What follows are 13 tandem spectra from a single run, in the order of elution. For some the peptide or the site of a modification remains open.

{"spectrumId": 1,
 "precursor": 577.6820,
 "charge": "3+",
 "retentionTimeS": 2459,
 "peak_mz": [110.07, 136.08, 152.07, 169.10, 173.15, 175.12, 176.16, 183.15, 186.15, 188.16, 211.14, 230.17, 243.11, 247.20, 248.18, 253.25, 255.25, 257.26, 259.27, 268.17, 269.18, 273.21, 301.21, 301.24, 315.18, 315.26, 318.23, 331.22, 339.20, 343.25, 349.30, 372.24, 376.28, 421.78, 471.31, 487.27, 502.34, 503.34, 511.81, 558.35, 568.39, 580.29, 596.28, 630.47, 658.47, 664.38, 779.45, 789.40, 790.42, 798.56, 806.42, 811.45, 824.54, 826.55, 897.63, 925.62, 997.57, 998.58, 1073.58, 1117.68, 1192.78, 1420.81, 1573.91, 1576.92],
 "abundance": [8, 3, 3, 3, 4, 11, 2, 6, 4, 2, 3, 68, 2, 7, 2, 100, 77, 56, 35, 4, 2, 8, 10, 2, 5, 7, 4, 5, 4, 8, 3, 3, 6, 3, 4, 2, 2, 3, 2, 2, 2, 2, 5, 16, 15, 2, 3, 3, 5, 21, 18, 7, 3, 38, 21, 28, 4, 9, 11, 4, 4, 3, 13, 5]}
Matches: not identified
Observed mass: 1730.024 Da

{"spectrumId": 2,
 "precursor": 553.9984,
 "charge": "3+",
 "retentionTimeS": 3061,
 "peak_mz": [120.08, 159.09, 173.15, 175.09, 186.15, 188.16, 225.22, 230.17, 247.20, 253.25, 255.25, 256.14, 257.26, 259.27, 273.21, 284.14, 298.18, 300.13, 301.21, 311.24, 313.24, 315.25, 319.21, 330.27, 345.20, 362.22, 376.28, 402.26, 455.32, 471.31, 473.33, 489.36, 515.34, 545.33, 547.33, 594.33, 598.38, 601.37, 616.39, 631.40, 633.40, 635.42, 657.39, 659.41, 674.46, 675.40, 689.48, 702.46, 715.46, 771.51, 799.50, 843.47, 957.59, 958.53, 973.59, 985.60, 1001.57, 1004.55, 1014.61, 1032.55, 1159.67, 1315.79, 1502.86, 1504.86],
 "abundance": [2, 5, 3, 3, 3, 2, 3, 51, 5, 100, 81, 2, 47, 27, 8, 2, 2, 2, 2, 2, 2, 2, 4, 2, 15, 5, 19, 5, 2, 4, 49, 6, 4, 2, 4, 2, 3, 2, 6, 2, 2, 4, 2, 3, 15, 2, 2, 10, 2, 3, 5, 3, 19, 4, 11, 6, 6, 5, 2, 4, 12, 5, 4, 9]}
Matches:
1. [TMT6plex]-DK[TMT6plex]PWW[Oxidation]PK[TMT6plex] [0.70]
2. [TMT6plex]-DK[TMT6plex]PW[Oxidation]WPK[TMT6plex] [0.05]
The fragments leave the site open.
Observed mass: 1658.973 Da
Assignments (top candidate): 230.17 is whole tag | 473.33 is y2 | 376.28 is y1 | 345.20 is b1 | 674.46 is a2 | 702.46 is b2 | 1315.79 is y6 | 799.50 is b3 | 159.09 is W immonium | 958.53 is y5 | 771.51 is a3 | 843.47 is y4-H2O | 594.33 is b5^2+ | 657.39 is y3-H2O | 675.40 is y3 | 455.32 is y2-H2O

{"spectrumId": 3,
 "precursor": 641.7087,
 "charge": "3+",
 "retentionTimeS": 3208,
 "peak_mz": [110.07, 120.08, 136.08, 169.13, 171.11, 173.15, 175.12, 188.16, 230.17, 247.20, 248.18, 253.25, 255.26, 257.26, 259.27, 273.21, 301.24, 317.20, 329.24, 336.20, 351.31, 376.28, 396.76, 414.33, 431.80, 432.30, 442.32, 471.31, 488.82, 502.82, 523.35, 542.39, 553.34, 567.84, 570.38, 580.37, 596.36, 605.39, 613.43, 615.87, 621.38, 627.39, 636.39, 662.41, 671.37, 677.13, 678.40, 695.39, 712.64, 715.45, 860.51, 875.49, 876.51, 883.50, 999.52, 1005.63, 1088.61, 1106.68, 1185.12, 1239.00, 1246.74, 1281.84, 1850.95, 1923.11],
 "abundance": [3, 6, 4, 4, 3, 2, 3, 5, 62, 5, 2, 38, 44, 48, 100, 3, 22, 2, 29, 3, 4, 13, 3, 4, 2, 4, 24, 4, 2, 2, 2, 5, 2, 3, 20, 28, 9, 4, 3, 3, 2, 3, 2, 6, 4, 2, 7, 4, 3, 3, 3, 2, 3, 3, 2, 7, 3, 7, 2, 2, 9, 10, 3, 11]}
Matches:
1. [TMT6plex]-VLYGPTP[Oxidation]VRDGFK[TMT6plex] [0.40]
2. [TMT6plex]-VLYGP[Oxidation]TPVRDGFK[TMT6plex] [0.30]
The fragments leave the site open.
Observed mass: 1922.104 Da
Assignments (top candidate): 230.17 is whole tag | 329.24 is b1 | 580.37 is y3 | 442.32 is b2 | 301.24 is a1 | 376.28 is y1 | 1923.11 is precursor | 120.08 is F immonium | 662.41 is b4 | 695.39 is y4 | 605.39 is b3 | 414.33 is a2 | 136.08 is Y immonium | 860.51 is b6 | 523.35 is y2

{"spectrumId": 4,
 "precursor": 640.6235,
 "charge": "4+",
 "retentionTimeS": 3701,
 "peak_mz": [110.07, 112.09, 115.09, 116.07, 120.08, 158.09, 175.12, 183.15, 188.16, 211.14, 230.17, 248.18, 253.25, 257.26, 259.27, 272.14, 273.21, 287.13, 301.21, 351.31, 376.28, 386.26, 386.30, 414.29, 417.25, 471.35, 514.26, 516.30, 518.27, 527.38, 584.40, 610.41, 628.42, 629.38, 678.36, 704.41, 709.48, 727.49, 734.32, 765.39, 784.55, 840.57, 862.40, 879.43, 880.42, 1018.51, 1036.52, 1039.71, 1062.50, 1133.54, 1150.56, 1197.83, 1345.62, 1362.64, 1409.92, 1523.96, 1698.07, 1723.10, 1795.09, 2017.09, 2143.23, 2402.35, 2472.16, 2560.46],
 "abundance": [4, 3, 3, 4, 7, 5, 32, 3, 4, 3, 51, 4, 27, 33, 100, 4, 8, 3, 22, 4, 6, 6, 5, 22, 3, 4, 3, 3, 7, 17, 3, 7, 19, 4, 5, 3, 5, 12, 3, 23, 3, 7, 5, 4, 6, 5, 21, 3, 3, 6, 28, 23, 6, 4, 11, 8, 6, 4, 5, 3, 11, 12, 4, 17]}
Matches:
1. [TMT6plex]-AILTVLK[TMT6plex]PDDRNSFNLER [0.85]
Modified residues: a TMT 6/10/11-plex tag on the N-terminus and a TMT 6/10/11-plex tag on K7 | Formula: C108[13C]8H193N29[15N]2O33 | Matched intensity: 55% | Bonds covered: 14 of 17 | Observed mass: 2558.465 Da
Assignments: 230.17 is whole tag | 175.12 is y1 | 1150.56 is y9 | 1197.83 is b7 | 765.39 is y6 | 301.21 is b1 | 414.29 is b2 | 628.42 is b4 | 527.38 is b3 | 727.49 is b5 | 1409.92 is b9 | 2143.23 is b15 | 273.21 is a1 | 840.57 is b6 | 610.41 is b4-H2O | 120.08 is F immonium | 518.27 is y8^2+ | 1133.54 is y9-NH3 | 1345.62 is y11-NH3 | 386.30 is a2 | 709.48 is b5-H2O | 1018.51 is y8-NH3 | 1795.09 is b12 | 862.40 is y7-NH3 | 678.36 is y5 | 158.09 is y1-NH3 | 1362.64 is y11 | 879.43 is y7 | 471.35 is int(LK[TMT6plex]) | 272.14 is int(DR) | 112.09 is R-NH3 immonium | 514.26 is y4-NH3 | 417.25 is y3 | 287.13 is y2-NH3

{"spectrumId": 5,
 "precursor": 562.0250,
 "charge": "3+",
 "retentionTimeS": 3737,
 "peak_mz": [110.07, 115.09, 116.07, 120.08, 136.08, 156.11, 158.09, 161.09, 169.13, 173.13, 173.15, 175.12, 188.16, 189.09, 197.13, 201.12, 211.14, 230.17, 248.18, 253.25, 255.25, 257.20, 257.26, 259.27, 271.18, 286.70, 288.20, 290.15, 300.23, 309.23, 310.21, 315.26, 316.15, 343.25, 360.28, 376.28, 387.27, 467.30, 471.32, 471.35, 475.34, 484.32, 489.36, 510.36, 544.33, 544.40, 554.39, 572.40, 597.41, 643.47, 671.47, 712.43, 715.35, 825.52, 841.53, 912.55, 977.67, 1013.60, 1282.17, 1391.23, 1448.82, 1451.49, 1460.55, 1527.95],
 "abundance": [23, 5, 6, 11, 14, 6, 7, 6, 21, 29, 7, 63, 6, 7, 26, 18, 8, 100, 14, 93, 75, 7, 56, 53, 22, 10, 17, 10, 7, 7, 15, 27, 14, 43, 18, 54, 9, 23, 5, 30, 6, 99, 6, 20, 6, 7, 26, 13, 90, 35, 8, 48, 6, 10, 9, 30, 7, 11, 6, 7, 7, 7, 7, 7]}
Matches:
1. IK[TMT6plex]TVTSLDLPVLR [0.99]
Modified residues: a TMT 6/10/11-plex tag on K2 | Formula: C74[13C]4H139N18[15N]O21 | Matched intensity: 48% | Bonds covered: 11 of 12 | Observed mass: 1683.053 Da
Assignments: 230.17 is whole tag | 484.32 is y4 | 597.41 is y5 | 175.12 is y1 | 712.43 is y6 | 643.47 is a4 | 471.35 is b2 | 912.55 is y8 | 554.39 is b3-H2O | 467.30 is y4-NH3 | 271.18 is y2-NH3 | 288.20 is y2 | 310.21 is int(LPV) | 316.15 is int(SLD) | 572.40 is b3 | 1013.60 is y9 | 825.52 is y7 | 286.70 is b3^2+ | 387.27 is y3 | 841.53 is b6-H2O | 671.47 is b4 | 158.09 is y1-NH3 | 544.40 is a3 | 544.33 is b8^2+

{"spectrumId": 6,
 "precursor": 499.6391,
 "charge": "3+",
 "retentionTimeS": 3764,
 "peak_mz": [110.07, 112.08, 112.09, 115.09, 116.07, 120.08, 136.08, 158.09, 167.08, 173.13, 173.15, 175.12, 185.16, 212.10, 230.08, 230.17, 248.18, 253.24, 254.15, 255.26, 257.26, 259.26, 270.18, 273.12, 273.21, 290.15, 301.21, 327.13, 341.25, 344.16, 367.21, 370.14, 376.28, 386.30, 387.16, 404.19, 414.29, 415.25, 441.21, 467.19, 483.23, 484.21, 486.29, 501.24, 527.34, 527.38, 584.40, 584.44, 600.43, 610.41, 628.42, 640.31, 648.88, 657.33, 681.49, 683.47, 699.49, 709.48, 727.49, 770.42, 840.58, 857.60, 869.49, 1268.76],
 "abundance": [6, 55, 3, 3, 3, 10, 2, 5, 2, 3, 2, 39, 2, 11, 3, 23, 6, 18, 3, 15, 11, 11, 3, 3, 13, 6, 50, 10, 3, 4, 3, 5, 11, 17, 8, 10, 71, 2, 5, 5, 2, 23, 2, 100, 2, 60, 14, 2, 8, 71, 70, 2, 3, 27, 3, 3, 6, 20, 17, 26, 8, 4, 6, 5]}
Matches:
1. [TMT6plex]-AILTVLRPNDR [0.75]
Observed mass: 1495.895 Da
Assignments: 501.24 is y4 | 414.29 is b2 | 610.41 is b4-H2O | 628.42 is b4 | 527.38 is b3 | 301.21 is b1 | 175.12 is y1 | 484.21 is y4-NH3 | 230.17 is whole tag | 709.48 is b5-H2O | 727.49 is b5 | 386.30 is a2 | 273.21 is a1 | 212.10 is int(PN) | 327.13 is int(PND) | 404.19 is y3 | 387.16 is y3-NH3 | 600.43 is a4 | 840.58 is b6 | 699.49 is a5 | 290.15 is y2 | 158.09 is y1-NH3 | 112.09 is R-NH3 immonium | 273.12 is y2-NH3 | 230.08 is int(ND) | 483.23 is y4-H2O

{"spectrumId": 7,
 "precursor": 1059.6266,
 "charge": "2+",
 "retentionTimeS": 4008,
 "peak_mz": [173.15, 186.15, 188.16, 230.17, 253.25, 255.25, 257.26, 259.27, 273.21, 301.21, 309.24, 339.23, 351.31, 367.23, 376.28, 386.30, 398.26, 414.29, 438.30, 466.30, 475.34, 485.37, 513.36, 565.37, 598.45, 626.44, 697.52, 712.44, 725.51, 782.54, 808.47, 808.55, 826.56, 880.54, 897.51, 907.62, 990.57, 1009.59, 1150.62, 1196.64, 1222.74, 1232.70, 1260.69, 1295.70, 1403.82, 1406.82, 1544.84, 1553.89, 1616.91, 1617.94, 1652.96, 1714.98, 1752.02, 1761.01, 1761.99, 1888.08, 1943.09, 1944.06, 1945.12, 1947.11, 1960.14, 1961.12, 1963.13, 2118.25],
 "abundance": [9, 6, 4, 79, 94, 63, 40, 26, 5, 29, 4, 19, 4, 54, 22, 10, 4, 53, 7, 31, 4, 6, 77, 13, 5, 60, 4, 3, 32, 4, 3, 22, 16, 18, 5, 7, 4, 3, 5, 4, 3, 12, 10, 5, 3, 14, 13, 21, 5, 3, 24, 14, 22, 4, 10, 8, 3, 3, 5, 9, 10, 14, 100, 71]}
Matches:
1. [TMT6plex]-HVVFGQVIEGLNVVK[TMT6plex] plus a sodium ion in place of a proton (+21.982 Da), site not determined [0.90]
Observed mass: 2117.239 Da
Assignments: 230.17 is whole tag | 2118.25 is precursor | 367.23 is b1 | 466.30 is b2 | 1652.96 is y13 | 376.28 is y1 | 1752.02 is y14 | 1553.89 is y12 | 339.23 is a1 | 1406.82 is y11 | 1544.84 is b12 | 565.37 is b3 | 1232.70 is a9 | 1260.69 is b9 | 438.30 is a2 | 897.51 is b6 | 475.34 is y2 | 712.44 is b4 | 1009.59 is y7

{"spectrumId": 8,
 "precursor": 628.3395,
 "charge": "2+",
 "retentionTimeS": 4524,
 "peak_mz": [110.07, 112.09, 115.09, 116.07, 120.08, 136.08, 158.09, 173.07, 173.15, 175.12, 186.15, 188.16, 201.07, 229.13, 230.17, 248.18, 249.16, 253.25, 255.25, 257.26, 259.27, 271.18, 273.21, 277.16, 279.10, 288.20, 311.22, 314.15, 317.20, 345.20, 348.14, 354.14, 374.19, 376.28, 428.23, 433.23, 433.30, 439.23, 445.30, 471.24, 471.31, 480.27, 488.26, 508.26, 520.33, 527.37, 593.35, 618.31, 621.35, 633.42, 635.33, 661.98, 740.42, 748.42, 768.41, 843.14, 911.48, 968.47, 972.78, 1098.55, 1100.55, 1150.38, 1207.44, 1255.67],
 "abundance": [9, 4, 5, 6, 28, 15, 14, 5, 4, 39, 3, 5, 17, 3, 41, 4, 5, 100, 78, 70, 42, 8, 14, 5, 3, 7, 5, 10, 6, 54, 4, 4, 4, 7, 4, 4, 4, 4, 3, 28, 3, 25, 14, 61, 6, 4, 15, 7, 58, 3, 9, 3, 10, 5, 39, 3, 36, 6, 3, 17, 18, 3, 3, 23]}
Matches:
1. [+229.1629]-DYLFPCLR [0.90]
Observed mass: 1254.664 Da
Assignments: 508.26 is b2 | 621.35 is b3 | 345.20 is b1 | 230.17 is whole tag | 175.12 is y1 | 768.41 is b4 | 911.48 is y7 | 471.24 is y4-NH3 | 120.08 is F immonium | 480.27 is a2 | 1255.67 is precursor | 201.07 is int(PC) | 593.35 is a3 | 136.08 is Y immonium | 488.26 is y4 | 158.09 is y1-NH3 | 740.42 is a4 | 314.15 is int(PCL) | 635.33 is y5 | 271.18 is y2-NH3 | 288.20 is y2 | 618.31 is y5-NH3 | 968.47 is b6 | 317.20 is a1 | 748.42 is y6 | 173.07 is int(PC-CO) | 249.16 is int(YL-CO) | 277.16 is int(YL) | 112.09 is R-NH3 immonium | 348.14 is int(FPC) | 374.19 is y3-NH3

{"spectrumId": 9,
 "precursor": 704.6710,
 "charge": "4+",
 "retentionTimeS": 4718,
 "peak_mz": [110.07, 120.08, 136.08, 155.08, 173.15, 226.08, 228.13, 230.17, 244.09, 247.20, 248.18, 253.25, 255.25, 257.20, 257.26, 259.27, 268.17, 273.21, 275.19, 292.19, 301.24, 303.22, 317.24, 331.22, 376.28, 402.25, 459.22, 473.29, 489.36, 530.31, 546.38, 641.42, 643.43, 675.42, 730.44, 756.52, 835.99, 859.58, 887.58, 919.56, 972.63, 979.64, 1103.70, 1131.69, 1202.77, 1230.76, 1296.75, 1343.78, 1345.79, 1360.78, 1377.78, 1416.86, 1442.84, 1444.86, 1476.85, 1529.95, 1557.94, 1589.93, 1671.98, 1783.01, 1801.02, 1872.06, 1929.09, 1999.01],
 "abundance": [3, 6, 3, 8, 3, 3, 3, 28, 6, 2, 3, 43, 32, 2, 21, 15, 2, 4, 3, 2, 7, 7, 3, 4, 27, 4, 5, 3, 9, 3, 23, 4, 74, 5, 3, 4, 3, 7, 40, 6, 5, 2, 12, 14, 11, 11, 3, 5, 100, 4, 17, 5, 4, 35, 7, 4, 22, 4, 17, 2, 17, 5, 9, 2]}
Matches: none found
Observed mass: 2814.655 Da

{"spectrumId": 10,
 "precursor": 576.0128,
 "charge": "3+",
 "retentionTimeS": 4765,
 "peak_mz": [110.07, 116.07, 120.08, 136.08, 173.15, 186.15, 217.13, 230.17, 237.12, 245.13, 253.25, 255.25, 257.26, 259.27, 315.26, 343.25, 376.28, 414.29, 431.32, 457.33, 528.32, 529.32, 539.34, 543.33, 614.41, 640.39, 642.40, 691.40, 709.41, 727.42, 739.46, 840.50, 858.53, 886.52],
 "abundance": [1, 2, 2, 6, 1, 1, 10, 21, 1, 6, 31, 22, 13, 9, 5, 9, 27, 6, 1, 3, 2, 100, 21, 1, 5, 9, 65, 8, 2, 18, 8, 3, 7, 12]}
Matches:
1. [TMT6plex]-IADIPFLSTYK[TMT6plex] [0.75]
Observed mass: 1725.017 Da
Assignments: 529.32 is b3 | 642.40 is b4 | 376.28 is y1 | 230.17 is whole tag | 539.34 is y2 | 727.42 is y4 | 886.52 is b6 | 217.13 is int(PF-CO) | 640.39 is y3 | 343.25 is b1 | 739.46 is b5 | 858.53 is a6 | 136.08 is Y immonium | 414.29 is b2 | 245.13 is int(PF) | 614.41 is a4 | 315.26 is a1 | 840.50 is y5 | 120.08 is F immonium | 709.41 is y4-H2O

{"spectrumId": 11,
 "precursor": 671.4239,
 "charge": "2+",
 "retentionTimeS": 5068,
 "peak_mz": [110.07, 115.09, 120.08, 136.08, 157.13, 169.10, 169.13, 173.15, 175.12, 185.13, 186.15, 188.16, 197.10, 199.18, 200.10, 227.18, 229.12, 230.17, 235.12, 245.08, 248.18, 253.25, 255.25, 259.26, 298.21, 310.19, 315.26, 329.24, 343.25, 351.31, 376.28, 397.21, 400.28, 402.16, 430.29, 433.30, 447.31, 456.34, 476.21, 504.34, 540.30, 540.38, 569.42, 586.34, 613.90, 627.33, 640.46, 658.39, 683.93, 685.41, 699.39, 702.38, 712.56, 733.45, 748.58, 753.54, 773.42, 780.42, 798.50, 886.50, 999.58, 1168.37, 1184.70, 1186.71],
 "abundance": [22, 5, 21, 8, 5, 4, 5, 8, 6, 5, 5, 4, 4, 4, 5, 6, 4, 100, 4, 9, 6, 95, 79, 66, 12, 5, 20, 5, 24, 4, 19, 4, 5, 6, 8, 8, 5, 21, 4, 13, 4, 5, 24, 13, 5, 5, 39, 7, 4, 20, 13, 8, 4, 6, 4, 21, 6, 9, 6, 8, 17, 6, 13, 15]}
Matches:
1. [TMT6plex]-ILLALLGRED [0.90]
Modified residues: a TMT 6/10/11-plex tag on the N-terminus | Formula: C58[13C]4H109N14[15N]O17 | Matched intensity: 36% | Bonds covered: 7 of 9 | Observed mass: 1340.833 Da
Assignments: 230.17 is whole tag | 640.46 is b4 | 569.42 is b3 | 343.25 is b1 | 456.34 is b2 | 753.54 is b5 | 315.26 is a1 | 999.58 is y9 | 298.21 is int(LLA) | 245.08 is y2-H2O | 702.38 is y6 | 886.50 is y8 | 773.42 is y7 | 402.16 is y3-NH3 | 540.38 is b8^2+ | 476.21 is y4

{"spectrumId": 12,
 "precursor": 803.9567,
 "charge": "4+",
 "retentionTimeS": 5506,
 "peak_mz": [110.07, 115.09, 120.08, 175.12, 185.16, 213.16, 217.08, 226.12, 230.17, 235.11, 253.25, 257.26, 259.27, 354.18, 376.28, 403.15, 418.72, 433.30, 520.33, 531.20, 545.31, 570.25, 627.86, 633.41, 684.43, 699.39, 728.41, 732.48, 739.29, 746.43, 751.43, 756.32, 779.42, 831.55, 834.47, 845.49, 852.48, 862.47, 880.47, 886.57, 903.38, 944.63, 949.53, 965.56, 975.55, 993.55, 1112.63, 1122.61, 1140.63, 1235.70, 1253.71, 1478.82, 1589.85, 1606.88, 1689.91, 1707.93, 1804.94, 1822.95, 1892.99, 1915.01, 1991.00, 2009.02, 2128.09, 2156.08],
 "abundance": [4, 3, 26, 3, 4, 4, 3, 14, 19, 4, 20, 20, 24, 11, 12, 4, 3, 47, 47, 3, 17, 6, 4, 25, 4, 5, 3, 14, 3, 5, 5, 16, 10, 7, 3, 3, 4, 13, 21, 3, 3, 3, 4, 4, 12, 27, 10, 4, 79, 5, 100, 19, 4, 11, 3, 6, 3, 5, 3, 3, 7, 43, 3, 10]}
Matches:
1. [TMT6plex]-SK[Succinyl]PHTIFLPQQTDADFILVVLSGK[TMT6plex] [0.90]
Modified residues: a TMT 6/10/11-plex tag on the N-terminus, succinylation on K2 and a TMT 6/10/11-plex tag on K24 | Formula: C143[13C]8H240N32[15N]2O42 | Matched intensity: 83% | Bonds covered: 19 of 23 | Observed mass: 3211.798 Da
Assignments: 1253.71 is b8 | 1140.63 is b7 | 520.33 is y3 | 433.30 is y2 | 2009.02 is b15 | 993.55 is b6 | 120.08 is F immonium | 633.41 is y4 | 880.47 is b5 | 1478.82 is b10 | 230.17 is whole tag | 545.31 is b2 | 732.48 is y5 | 226.12 is int(PQ) | 862.47 is b5-H2O | 975.55 is b6-H2O | 376.28 is y1 | 1606.88 is b11 | 354.18 is int(PQQ) | 779.42 is b4 | 1112.63 is a7 | 2156.08 is b16 | 1991.00 is b15-H2O | 831.55 is y6 | 1707.93 is b12 | 570.25 is int(PQQTD) | 1235.70 is b8-H2O | 751.43 is a4 | 1822.95 is b13 | 110.07 is H immonium | 1122.61 is b7-H2O | 213.16 is int(LV) | 965.56 is a6 | 403.15 is int(TDAD) | 852.48 is a5 | 185.16 is int(LV-CO) | 1589.85 is b11-NH3 | 2128.09 is a16 | 944.63 is y7 | 1689.91 is b12-H2O | 1804.94 is b13-H2O | 217.08 is int(TD)

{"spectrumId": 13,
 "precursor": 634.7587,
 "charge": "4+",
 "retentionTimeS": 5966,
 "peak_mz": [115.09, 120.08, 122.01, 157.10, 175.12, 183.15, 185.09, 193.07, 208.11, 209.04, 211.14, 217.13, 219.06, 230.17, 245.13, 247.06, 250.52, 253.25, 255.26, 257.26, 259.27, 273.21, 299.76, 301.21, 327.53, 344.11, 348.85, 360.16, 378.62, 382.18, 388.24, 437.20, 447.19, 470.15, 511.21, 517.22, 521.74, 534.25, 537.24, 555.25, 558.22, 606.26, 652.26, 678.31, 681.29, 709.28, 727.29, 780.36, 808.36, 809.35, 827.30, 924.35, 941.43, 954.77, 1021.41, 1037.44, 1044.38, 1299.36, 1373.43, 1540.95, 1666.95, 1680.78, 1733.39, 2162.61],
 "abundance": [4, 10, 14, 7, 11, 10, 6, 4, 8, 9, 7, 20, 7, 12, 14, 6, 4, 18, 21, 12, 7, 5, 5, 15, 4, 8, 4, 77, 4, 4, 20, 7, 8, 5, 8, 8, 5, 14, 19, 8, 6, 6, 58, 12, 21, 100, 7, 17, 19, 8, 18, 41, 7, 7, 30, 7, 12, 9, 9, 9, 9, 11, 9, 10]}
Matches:
1. [+229.1629]-ASC[+45.9877]NGVC[+45.9877]SPFDIPPC[+45.9877]GSPLC[+45.9877]R [0.90]
Observed mass: 2535.006 Da
Assignments: 360.16 is int(PFD) | 924.35 is y8 | 1021.41 is y9 | 388.24 is b2 | 537.24 is b3 | 827.30 is y7 | 301.21 is b1 | 534.25 is y4 | 230.17 is whole tag | 678.31 is y6 | 175.12 is y1 | 120.08 is F immonium | 511.21 is y9^2+ | 517.22 is y4-NH3 | 447.19 is int(SPFD) | 344.11 is int(PPC[+45.9877]) | 437.20 is y3 | 273.21 is a1

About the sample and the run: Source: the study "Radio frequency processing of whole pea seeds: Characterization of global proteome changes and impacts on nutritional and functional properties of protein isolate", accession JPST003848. Sample organism: Lathyrus oleraceus subsp. oleraceus. The sample: material: seed protein isolate. Enzyme: trypsin. Acquisition was done on Q Exactive.